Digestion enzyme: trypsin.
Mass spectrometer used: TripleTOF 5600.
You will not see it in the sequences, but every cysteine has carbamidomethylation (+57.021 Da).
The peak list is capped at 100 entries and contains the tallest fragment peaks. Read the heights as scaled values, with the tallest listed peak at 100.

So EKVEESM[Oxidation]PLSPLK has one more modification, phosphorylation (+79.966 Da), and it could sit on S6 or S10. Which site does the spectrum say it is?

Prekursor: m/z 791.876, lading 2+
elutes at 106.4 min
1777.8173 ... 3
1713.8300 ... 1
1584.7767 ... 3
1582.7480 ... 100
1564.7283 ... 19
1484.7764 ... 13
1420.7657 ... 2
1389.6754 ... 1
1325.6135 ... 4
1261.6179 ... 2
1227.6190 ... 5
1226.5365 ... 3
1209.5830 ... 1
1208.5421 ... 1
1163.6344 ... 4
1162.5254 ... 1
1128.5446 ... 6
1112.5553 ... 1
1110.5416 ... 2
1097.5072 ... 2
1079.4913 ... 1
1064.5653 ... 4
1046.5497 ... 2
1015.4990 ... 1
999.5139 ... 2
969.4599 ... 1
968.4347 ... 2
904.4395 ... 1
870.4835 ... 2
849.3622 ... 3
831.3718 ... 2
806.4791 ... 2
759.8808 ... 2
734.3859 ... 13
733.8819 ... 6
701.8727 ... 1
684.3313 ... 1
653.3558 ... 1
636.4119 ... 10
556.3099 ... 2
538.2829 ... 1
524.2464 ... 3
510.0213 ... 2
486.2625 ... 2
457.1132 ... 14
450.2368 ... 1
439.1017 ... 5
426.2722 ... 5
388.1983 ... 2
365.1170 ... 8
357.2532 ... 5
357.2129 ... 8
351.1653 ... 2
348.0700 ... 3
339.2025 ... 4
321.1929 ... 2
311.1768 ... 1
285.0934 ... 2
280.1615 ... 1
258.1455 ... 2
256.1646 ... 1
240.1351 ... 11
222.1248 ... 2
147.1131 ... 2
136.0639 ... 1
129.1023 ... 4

The site is S10, that is, EKVEESM[Oxidation]PLS[Phospho]PLK. Placement on S10 fits y4 at 524.2464, y6 at 734.3859 and b7 at 849.3622; placement on S6 does not.

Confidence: secure, 99%
Peaks accounted for:
129.1023,y1-H2O
147.1131,y1
240.1351,b2-H2O
258.1455,b2
339.2025,b3-H2O
357.2129,b3
357.2532,y3
426.2722,y4-H3PO4
486.2625,b4
524.2464,y4
636.4119,y6-H3PO4
684.3313,b6-H2O
734.3859,y6
759.8808,parent-CH4SO^2
831.3718,b7-H2O
849.3622,b7
870.4835,y8-H3PO4
968.4347,y8
999.5139,y9-H3PO4
1079.4913,y9-H2O
1097.5072,y9
1128.5446,b10-H3PO4
1208.5421,y10-H2O
1226.5365,y10
1227.6190,y11-H3PO4
1261.6179,y11-CH4SO
1325.6135,y11
1582.7480,parent